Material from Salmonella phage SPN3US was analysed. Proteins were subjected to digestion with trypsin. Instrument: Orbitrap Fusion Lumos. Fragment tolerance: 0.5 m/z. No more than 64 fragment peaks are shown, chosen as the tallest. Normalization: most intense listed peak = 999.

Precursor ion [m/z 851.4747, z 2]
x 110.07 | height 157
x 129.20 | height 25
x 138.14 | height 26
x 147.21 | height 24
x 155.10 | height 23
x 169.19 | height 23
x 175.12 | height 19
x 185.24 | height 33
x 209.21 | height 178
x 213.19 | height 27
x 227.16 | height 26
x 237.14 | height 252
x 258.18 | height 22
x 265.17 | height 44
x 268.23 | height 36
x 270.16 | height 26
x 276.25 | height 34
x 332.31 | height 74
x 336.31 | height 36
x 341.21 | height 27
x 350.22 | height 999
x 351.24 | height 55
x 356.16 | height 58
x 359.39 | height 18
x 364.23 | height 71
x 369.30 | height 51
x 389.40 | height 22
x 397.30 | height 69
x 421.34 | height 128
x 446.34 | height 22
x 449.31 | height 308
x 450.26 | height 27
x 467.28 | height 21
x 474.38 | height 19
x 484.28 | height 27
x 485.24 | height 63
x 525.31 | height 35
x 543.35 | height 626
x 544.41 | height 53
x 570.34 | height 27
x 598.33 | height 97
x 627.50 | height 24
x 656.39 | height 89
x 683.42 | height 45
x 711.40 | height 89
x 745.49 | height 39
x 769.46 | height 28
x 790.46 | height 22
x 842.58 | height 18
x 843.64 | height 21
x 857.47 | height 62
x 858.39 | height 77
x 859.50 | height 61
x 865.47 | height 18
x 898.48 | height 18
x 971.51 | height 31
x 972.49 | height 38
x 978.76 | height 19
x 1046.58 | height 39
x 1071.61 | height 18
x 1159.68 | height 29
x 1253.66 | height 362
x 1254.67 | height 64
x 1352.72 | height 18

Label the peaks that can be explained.
110.07 imm H; 129.20 y1-H2O; 147.21 y1; 185.24 a2; 213.19 b2; 258.18 y2-H2O; 276.25 y2; 332.31 b3-H2O; 350.22 b3; 351.24 b3 iso1; 421.34 a4; 446.34 y4; 449.31 b4; 450.26 b4 iso1; 525.31 y5-H2O; 543.35 y5; 544.41 y5 iso1; 627.50 y11(2+); 656.39 y6; 745.49 y13(2+); 769.46 y7; 898.48 y8; 1046.58 b9; 1159.68 b10; 1253.66 y11; 1254.67 y11 iso1; 1352.72 y12

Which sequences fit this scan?
* LVHVPEEELLPGLEK	99%

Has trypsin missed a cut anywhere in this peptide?
No missed sites.